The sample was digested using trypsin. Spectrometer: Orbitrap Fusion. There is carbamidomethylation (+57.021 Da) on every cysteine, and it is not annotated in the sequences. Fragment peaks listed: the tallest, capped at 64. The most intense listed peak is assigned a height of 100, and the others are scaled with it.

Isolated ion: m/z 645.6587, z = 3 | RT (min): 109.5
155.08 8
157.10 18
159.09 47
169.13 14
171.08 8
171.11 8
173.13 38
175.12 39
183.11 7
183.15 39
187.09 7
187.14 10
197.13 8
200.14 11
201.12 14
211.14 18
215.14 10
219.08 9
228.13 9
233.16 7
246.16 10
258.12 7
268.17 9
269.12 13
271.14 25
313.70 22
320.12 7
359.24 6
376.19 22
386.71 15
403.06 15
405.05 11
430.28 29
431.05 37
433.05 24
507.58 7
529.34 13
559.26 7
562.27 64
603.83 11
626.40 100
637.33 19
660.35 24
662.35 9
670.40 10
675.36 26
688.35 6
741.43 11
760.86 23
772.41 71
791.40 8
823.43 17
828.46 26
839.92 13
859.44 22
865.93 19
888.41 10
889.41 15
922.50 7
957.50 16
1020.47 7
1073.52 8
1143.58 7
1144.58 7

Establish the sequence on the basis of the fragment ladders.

Precursor: m/z 645.6587; charge: 3+; neutral mass: 1933.954 Da.

y ladder, starting at 19.018 for water plus a proton, read from the C-terminus:
y1 175.12: +156.10 = R
y2 246.16: +71.04 = A
y3 359.24: +113.08 = L/I
y4 430.28: +71.04 = A
y5 529.34: +99.06 = V
y6 626.40: +97.06 = P
y7 741.43: +115.03 = D
y8 828.46: +87.03 = S
y9 957.50: +129.04 = E
y10 1143.58: +186.08 = W
Final y -> MH+: 791.38 = an open gap

b ladder from the N-terminus, baseline proton = 1.007:
b? 157.10: +156.09 = a mass that would fit R, or G + V
b? 271.14: +114.04 = N

The complement of y 1143.58 lies 521.25 from b 271.14: an open gap

What the steps support is [gap 156.09]N[gap 521.25]WESDPVALAR; they leave the rest open. Mass does not tell L from I, so L stands for either.

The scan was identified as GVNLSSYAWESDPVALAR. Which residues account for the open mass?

156.09: GV, 156.090 by calculation
521.25: LSSYA, 521.249 by calculation
Peptide mass: 1933.953 Da (calculated).

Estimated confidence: firm
Fragment assignments: 157.10 -> b2 | 159.09 -> imm. W | 175.12 -> y1 | 246.16 -> y2 | 268.17 -> int(PVA) | 271.14 -> b3 | 313.70 -> y6++ | 359.24 -> y3 | 430.28 -> y4 | 529.34 -> y5 | 626.40 -> y6 | 741.43 -> y7 | 828.46 -> y8 | 957.50 -> y9 | 1143.58 -> y10 | 1144.58 -> y10 isotope